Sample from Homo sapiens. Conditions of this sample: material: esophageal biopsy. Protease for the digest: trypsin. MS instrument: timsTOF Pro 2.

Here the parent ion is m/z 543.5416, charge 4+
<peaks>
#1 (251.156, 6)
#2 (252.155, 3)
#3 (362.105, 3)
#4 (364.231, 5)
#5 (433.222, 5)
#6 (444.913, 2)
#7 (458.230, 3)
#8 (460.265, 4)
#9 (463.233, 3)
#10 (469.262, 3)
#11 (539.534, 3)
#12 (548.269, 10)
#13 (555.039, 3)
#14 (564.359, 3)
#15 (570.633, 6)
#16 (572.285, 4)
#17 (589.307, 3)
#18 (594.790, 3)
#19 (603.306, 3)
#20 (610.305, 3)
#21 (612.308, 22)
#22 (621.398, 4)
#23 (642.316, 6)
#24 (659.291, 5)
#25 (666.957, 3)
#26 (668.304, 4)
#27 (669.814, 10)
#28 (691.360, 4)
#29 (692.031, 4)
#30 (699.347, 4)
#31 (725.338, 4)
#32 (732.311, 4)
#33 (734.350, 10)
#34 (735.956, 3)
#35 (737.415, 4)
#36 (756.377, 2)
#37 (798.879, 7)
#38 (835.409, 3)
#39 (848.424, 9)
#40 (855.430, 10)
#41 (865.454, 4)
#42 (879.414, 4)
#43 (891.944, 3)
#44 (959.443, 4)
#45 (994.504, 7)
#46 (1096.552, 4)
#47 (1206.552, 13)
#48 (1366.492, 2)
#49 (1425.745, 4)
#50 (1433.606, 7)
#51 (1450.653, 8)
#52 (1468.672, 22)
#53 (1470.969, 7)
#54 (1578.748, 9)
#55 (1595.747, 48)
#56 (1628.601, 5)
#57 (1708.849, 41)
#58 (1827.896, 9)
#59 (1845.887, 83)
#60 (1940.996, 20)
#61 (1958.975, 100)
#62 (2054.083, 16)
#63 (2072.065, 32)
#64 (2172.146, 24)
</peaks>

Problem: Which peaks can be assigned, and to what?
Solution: y3 (460.27), y4 (589.31), y6 (865.45), y6++ (433.22), y7 (994.50), y8++ (548.27), y9++ (612.31), y10++ (669.81), y11++ (734.35), y12 (1595.75), y13 (1708.85), y14 (1845.89), y15 (1958.98), y16 (2072.07), y16+++ (691.36), y4-NH3 (572.29), y6-NH3 (848.42), y9-NH3 (1206.55), y9-H2O++ (603.31), y11-NH3 (1450.65), y11-H2O++ (725.34), y12-NH3 (1578.75), y14-H2O (1827.90), y15-H2O (1941.00), y16-H2O (2054.08), int ILH (364.23)

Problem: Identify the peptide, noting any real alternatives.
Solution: {"VILHLKEDQTEYLEERR": "firm"}

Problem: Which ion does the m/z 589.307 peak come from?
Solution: Assignment for m/z 589.307: y4, i.e. the last 4 residues (EERR), charge 1+.

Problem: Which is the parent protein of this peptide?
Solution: Heat shock protein HSP 90-alpha (HSP90AA1, P07900), residues 186 to 202 (other genes whose proteins hold it: 2).